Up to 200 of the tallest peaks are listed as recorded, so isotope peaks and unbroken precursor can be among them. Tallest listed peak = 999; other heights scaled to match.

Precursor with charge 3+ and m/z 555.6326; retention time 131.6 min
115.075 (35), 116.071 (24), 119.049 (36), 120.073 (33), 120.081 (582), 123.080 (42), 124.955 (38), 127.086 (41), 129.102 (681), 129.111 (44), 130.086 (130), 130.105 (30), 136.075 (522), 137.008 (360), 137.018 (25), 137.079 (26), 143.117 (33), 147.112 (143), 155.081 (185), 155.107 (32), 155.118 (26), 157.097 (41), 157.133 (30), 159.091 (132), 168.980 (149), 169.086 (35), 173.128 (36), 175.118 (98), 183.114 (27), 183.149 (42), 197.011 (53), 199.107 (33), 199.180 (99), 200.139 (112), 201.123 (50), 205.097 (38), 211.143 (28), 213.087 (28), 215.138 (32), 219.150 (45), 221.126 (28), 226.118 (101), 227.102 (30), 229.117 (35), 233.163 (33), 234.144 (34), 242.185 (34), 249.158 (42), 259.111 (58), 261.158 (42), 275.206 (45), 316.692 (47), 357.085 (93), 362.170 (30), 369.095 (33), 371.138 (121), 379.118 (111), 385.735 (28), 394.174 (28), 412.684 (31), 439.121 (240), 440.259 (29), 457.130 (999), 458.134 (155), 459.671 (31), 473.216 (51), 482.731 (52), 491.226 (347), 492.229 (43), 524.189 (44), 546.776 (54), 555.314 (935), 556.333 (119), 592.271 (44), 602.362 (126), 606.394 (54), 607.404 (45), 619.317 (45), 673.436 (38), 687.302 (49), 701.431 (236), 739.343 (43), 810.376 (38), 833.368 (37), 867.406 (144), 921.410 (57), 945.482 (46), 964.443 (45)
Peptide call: KGVLFGVPGAFTPGCSK
Estimated probability: 99%
Mods: none
Precursor error: +0.2 ppm
Explained intensity: 31%
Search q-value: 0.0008
Observed mass: 1663.876 Da
Residues whose order the peaks leave open: K1-G6, G14-C15
Marked peaks:
immonium F: 120.081
y1-H2O: 129.102
y1-NH3: 130.086
y1-H2O isotope: 130.105
y1: 147.112
internal PGA: 226.118
y2: 234.144
y4: 394.174
y5-H2O: 473.216
y10 2+: 482.731
y5: 491.226
y5 isotope: 492.229
y6: 592.271
b6: 602.362
a7: 673.436
b7: 701.431
y7: 739.343
y8: 810.376
y9: 867.406
y10: 964.443

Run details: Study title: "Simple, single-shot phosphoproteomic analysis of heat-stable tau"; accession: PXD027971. Species listed for the study: Macaca mulatta and Rattus norvegicus. Conditions of this sample: material: dorsolateral prefrontal cortex; time: 15.5 years of age; age group: young; extract: heat-stable fraction, total lysate (unenriched). Digestion: trypsin. MS instrument: Q Exactive.